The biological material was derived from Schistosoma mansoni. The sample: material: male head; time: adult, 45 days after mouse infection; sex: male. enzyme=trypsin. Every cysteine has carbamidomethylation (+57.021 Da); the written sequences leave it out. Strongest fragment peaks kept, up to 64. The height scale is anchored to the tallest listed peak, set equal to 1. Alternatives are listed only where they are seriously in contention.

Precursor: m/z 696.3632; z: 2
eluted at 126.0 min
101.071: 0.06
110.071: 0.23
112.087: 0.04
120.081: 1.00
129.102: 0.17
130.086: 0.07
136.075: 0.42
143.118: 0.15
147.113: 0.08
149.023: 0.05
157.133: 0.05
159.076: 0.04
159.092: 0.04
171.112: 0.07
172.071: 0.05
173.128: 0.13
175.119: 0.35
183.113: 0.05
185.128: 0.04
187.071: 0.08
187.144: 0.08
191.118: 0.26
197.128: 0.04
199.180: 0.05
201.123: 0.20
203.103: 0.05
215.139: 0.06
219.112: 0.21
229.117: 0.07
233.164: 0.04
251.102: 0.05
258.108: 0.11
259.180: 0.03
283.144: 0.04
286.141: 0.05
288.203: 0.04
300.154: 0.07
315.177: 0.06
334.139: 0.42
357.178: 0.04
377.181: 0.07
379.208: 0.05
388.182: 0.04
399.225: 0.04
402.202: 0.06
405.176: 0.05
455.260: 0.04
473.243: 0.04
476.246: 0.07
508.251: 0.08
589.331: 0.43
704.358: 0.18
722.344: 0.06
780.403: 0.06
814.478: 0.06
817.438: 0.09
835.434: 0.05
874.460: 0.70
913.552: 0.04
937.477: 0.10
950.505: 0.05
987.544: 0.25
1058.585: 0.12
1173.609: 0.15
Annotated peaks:
| m/z | ion |
|---|---|
| 112.087 | immonium R-17 |
| 120.081 | immonium F |
| 143.118 | int(LG-28) |
| 157.133 | int(AL-28) |
| 159.076 | int(AD-28) |
| 171.112 | int(LG) |
| 175.119 | y1 |
| 185.128 | int(AL) |
| 187.071 | int(AD) |
| 191.118 | a2 |
| 201.123 | int(LD-28) |
| 219.112 | b2 |
| 229.117 | int(LD) |
| 258.108 | int(ADA) |
| 286.141 | int(GLD) |
| 300.154 | int(DAL) |
| 334.139 | b3 |
| 357.178 | int(DALG) |
| 377.181 | a4 |
| 388.182 | y3-17 |
| 399.225 | int(LGLD) |
| 405.176 | b4 |
| 476.246 | y4 |
| 589.331 | y5 |
| 704.358 | y6 |
| 817.438 | y7 |
| 874.460 | y8 |
| 987.544 | y9 |
| 1058.585 | y10 |
| 1173.609 | y11 |
ID: FADALGLDLATER, almost certain
Modified residues: none
Elemental formula: C61H98N16O21
Calculated mass: 1390.7092 Da
Intensity explained: 68%
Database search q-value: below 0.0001
Taxon: Schistosoma mansoni
Neutral mass: 1390.712 Da
Order not fixed by the main ion series: F1-A2, A10-E12